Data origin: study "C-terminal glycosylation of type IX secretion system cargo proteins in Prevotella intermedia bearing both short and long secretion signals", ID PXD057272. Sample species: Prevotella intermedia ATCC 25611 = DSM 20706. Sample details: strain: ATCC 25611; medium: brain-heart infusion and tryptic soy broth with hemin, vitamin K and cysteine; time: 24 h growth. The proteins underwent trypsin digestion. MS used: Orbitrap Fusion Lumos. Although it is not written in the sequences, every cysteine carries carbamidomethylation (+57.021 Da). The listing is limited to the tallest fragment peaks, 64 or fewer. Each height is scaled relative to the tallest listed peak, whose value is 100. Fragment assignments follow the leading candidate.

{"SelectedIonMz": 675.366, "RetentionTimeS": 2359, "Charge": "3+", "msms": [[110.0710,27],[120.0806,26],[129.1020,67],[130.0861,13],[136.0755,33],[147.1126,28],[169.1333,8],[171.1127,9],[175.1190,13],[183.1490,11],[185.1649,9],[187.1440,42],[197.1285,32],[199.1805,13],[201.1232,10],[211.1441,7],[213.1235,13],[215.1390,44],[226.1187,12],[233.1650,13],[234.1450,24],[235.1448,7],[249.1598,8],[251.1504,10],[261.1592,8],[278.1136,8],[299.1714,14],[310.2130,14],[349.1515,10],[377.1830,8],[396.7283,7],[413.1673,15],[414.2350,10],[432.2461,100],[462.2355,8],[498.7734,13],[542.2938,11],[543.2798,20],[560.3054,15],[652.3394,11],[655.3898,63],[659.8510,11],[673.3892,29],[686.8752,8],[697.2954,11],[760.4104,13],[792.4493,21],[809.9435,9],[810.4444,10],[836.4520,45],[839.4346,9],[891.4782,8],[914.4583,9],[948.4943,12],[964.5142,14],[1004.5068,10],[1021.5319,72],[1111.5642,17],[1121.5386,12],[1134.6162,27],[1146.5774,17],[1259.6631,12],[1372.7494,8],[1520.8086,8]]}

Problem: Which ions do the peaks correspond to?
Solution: 120.0806 F immonium, 129.1020 y1-18, 130.0861 y1-17, 136.0755 Y immonium, 147.1126 y1, 226.1187 b2-17, 234.1450 y2, 377.1830 int(NYV), 652.3394 b5, 686.8752 y12^2, 760.4104 y13^2, 809.9435 y14^2, 810.4444 y14^2 13C, 839.4346 b14^2, 891.4782 y15^2, 948.4943 y16^2, 1146.5774 y10, 1259.6631 y11, 1372.7494 y12

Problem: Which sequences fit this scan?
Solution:
#1 KNYVFIIDEINRGDISK (confident, 99%)
Likely also present: LTLGQYLQPTSK, 2+, precursor 674.88. Ions: 215.1390 b2, 432.2461 y4, 560.3054 y5, 673.3892 y6, 836.4520 y7, 964.5142 y8, 1021.5319 y9, 1134.6162 y10